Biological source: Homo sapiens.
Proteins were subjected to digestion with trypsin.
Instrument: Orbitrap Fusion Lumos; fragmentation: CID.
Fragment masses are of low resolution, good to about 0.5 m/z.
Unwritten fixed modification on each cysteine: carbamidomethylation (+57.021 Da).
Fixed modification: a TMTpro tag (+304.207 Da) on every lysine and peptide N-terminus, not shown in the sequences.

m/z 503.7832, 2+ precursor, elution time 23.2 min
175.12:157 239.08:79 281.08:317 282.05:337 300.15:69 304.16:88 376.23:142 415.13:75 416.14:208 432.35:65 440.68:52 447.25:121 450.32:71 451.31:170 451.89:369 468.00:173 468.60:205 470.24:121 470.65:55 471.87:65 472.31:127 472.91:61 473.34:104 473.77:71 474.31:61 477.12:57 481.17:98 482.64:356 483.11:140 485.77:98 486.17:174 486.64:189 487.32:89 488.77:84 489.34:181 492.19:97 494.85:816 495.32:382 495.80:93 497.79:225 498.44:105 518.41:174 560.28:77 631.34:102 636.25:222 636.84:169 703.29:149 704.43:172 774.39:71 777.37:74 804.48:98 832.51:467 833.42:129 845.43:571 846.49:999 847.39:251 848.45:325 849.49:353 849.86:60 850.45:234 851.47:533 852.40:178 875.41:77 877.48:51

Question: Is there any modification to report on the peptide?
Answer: Modifications to report: none.

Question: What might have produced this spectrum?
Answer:
#1 AAAGQER (confidence 99%)

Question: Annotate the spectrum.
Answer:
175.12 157 y1
239.08 79 unassigned
281.08 317 y5(2+)
282.05 337 unassigned
300.15 69 unassigned
304.16 88 y2
376.23 142 b1
415.13 75 y3-NH3
416.14 208 unassigned
432.35 65 y3
440.68 52 unassigned
447.25 121 b2
450.32 71 unassigned
451.31 170 unassigned
451.89 369 unassigned
468.00 173 unassigned
468.60 205 unassigned
470.24 121 unassigned
470.65 55 unassigned
471.87 65 unassigned
472.31 127 y4-NH3
472.91 61 unassigned
473.34 104 unassigned
473.77 71 unassigned
474.31 61 unassigned
477.12 57 unassigned
481.17 98 unassigned
482.64 356 unassigned
483.11 140 unassigned
485.77 98 unassigned
486.17 174 unassigned
486.64 189 unassigned
487.32 89 unassigned
488.77 84 unassigned
489.34 181 y4
492.19 97 unassigned
494.85 816 precursor-H2O(2+)
495.32 382 unassigned
495.80 93 unassigned
497.79 225 unassigned
498.44 105 unassigned
518.41 174 b3
560.28 77 y5
631.34 102 y6
636.25 222 unassigned
636.84 169 unassigned
703.29 149 b5
704.43 172 unassigned
774.39 71 unassigned
777.37 74 unassigned
804.48 98 unassigned
832.51 467 b6
833.42 129 b6 isotope
845.43 571 unassigned
846.49 999 unassigned
847.39 251 unassigned
848.45 325 unassigned
849.49 353 unassigned
849.86 60 unassigned
850.45 234 unassigned
851.47 533 unassigned
852.40 178 unassigned
875.41 77 unassigned
877.48 51 unassigned

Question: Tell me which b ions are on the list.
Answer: b1, b2, b3, b5 and b6.